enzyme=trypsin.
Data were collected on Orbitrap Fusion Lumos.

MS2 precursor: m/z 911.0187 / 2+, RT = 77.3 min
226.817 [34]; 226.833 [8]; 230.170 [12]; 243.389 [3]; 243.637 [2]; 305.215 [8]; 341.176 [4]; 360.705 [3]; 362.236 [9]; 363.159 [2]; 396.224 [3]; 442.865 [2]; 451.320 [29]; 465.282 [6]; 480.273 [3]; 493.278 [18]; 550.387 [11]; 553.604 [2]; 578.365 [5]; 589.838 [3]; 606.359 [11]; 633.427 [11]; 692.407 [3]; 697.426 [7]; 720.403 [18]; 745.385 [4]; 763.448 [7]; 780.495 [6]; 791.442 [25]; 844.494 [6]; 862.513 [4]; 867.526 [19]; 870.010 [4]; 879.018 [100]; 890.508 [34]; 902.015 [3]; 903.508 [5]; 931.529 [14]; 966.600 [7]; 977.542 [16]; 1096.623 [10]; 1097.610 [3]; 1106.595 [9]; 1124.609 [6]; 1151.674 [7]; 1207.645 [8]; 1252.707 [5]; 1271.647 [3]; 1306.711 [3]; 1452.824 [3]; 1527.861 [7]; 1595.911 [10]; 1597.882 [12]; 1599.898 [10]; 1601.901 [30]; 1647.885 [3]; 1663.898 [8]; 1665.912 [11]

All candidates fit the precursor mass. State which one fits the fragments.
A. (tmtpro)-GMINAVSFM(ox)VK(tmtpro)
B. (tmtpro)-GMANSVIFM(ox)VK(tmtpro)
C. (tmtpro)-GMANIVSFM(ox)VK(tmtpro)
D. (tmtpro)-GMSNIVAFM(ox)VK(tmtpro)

(tmtpro)-GMINAVSFM(ox)VK(tmtpro), candidate A. For the b and y ions, the match counts are 14 for A, 9 for B, 12 for C and 9 for D.

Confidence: secure, 99%
Labelled peaks: {"whole tag": 305.215, "b1": 362.236, "y1": 451.320, "a2": 465.282, "b2": 493.278, "y2": 550.387, "a3": 578.365, "b3": 606.359, "y3-CH4SO": 633.427, "a4": 692.407, "y3": 697.426, "b4": 720.403, "a5": 763.448, "y4-CH4SO": 780.495, "b5": 791.442, "y4": 844.494, "a6": 862.513, "y5-CH4SO": 867.526, "parent-CH4SO²⁺": 879.018, "b6": 890.508, "parent-H2O²⁺": 902.015, "y5": 931.529, "y6-CH4SO": 966.600, "b7": 977.542, "a8": 1096.623, "b8-H2O": 1106.595, "b8": 1124.609, "y8-CH4SO": 1151.674, "b9-CH4SO": 1207.645, "b9": 1271.647, "b10-CH4SO": 1306.711}